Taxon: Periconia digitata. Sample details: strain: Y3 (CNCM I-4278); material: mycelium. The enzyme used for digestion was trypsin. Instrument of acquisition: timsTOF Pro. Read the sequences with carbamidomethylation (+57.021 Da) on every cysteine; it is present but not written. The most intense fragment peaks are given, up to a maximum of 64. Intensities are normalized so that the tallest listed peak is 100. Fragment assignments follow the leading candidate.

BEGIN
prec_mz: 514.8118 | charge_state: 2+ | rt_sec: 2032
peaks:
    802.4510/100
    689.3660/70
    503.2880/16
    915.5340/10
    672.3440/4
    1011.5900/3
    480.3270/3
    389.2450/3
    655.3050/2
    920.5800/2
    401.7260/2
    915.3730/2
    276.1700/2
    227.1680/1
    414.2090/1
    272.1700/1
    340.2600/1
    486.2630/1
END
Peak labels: 276.1700: y2 | 389.2450: y3 | 503.2880: y4 | 689.3660: y5 | 802.4510: y6 | 401.7260: y6++ | 915.5340: y7 | 340.2600: b3 | 486.2630: y4-NH3 | 672.3440: y5-NH3 | 414.2090: int. IWN
Top candidate: LIIWNLTR
Confidence: 0.99
Alternatives: -
Modified residues: none
Molecular formula: C49H81N13O11
Mass error: -8.6 ppm
Share of listed intensity explained: 94%
Protein match: Guanine nucleotide-binding protein subunit beta-like protein (PDIGIT_LOCUS3301, A0A9W4U5K9)
Organism: Periconia digitata
Precursor neutral mass: 1027.609 Da
Cleavage: one end was not made by the enzyme
Order not shown by the fragments: T7-R8